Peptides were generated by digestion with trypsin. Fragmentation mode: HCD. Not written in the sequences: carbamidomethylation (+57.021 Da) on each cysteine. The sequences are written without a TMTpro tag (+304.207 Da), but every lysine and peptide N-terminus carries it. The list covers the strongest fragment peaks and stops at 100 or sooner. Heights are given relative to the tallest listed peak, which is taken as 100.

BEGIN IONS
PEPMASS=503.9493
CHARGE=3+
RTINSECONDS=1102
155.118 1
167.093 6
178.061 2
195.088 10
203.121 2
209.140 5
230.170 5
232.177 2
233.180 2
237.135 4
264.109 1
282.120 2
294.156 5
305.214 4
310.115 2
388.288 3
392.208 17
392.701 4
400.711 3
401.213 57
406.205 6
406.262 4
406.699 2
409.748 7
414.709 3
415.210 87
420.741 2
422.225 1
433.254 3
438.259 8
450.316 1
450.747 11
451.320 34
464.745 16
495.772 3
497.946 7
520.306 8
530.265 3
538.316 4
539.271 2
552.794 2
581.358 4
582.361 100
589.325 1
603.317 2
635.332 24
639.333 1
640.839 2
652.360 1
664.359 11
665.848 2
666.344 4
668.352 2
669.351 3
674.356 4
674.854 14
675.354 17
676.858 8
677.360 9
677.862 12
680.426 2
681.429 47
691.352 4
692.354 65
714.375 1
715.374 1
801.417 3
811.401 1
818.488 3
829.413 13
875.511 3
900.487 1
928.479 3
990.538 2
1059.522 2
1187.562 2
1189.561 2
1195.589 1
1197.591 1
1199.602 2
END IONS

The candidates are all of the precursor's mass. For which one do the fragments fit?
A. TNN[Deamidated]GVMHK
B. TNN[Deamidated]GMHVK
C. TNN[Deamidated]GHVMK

Choose C, TNN[Deamidated]GHVMK. Ion types: b and y; matched: 14 for A, 14 for B and 20 for C.

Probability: 99%
Annotated peaks: 167.093: int(GH-CO); 195.088: int(GH); 209.140: int(HV-CO); 237.135: int(HV); 294.156: int(GHV); 305.214: whole tag; 310.115: int(N[Deamidated]GH); 406.205: b_5-H2O²⁺; 406.262: b_1; 406.699: b_5-NH3²⁺; 409.748: y_4²⁺; 415.210: b_5²⁺; 438.259: y_5²⁺; 451.320: y_1; 464.745: b_6²⁺; 495.772: y_6²⁺; 497.946: precursor-H2O³⁺; 520.306: b_2; 530.265: b_7²⁺; 552.794: y_7²⁺; 582.361: y_2; 635.332: b_3; 664.359: a_4; 681.429: y_3; 692.354: b_4; 801.417: a_5; 811.401: b_5-H2O; 818.488: y_4; 829.413: b_5; 875.511: y_5; 900.487: a_6; 928.479: b_6; 990.538: y_6; 1059.522: b_7